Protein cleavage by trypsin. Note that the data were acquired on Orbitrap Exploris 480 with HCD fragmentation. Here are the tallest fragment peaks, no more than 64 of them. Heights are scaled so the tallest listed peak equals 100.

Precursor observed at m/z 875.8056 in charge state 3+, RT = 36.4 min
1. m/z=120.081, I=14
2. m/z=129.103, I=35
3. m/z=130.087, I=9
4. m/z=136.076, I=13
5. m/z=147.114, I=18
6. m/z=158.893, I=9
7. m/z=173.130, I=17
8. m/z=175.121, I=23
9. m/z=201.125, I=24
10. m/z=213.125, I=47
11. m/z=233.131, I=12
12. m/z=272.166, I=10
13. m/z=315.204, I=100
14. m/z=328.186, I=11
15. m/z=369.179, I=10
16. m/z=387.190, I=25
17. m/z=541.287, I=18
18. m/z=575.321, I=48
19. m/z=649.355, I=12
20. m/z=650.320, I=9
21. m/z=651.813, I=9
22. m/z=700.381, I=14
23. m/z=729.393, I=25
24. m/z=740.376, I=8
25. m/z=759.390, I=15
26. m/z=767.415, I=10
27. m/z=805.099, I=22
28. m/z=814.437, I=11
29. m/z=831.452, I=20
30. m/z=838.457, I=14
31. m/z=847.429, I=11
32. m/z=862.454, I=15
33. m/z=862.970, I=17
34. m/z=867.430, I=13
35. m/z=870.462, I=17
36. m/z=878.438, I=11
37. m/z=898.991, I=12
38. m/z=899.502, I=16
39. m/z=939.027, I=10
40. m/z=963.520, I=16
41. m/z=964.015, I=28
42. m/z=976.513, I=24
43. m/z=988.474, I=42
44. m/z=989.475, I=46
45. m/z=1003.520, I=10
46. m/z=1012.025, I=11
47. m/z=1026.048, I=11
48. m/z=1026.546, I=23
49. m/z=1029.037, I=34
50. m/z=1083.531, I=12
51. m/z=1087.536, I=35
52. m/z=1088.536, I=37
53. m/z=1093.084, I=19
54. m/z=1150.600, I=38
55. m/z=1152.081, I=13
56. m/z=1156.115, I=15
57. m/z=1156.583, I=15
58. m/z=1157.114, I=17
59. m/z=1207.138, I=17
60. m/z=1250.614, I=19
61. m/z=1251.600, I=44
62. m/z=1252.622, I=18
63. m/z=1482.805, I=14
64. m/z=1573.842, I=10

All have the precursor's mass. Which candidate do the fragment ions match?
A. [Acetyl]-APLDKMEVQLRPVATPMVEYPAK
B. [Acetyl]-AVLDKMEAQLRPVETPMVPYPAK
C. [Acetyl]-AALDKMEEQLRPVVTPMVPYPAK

Candidate B. Matched fragment ions of the b and y series: 3 for A, 17 for B and 9 for C.

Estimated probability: 99%
Ions assigned: y3 at 315.204, y5 at 575.321, b2 at 213.125, y20^2+ at 1150.600, y1-18 at 129.103, y18^2+ at 1029.037, y17^2+ iso1 at 964.015, b17^2+ at 976.513, y2-17 at 201.125, b18^2+ iso1 at 1026.546, y21^3+ at 805.099, y19^2+ at 1093.084, y1 at 147.114, y21^2+ at 1207.138, y17^2+ at 963.520, b15^2+ at 862.454, b20^2+ at 1156.115, b6 at 700.381, imm(Y) at 136.076, b11^2+ at 649.355, y16^2+ at 898.991, VLD internal at 328.186, b18^2+ at 1026.048, y9 at 1003.520, y1-17 at 130.087